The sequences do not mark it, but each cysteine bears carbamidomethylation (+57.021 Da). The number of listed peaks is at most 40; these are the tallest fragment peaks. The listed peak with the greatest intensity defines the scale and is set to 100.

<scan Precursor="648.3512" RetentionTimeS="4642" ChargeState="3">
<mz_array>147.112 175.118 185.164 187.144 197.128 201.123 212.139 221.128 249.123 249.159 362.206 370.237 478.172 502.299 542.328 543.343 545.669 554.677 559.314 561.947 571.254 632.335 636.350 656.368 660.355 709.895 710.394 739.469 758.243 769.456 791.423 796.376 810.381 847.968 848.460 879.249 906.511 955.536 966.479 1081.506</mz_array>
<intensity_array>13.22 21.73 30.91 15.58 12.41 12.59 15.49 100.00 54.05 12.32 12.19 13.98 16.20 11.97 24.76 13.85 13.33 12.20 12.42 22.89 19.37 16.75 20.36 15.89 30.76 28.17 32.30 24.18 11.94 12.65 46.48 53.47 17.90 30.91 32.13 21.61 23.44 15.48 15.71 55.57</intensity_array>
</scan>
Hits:
#1 TFLYVGDQLHLNPQVAK (confident, 99%)
Modified residues: none; Chemical formula: C90H139N23O25; Precursor error: +0.3 ppm; Protein match: Histone-lysine N-methyltransferase NSD2 (NSD2, O96028); Position in protein: 345-361; Organism: Homo sapiens; Order not fixed by the main ion series: T1-F2, G6-D7, Q8-L9, P13-A16
Identified fragments: 147.112 [y1 +K], 542.328 [y5], 656.368 [y6 +N], 769.456 [y7 +L], 906.511 [y8 +H], 660.355 [y12++], 709.895 [y13++ +V], 791.423 [y14++ +Y], 847.968 [y15++ +L], 249.123 [b2 +TF], 362.206 [b3 +L], 796.376 [b7], 201.123 [y2-NH3], 221.128 [a2], 710.394 [y13++ iso1]

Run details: In terms of species, the sample is from Homo sapiens. The sample: strain: NB4; material: cells; medium: RPMI-1640; method: label-free nanoLC-MS/MS, Q Exactive, Top10 HCD. Fragmentation used: HCD.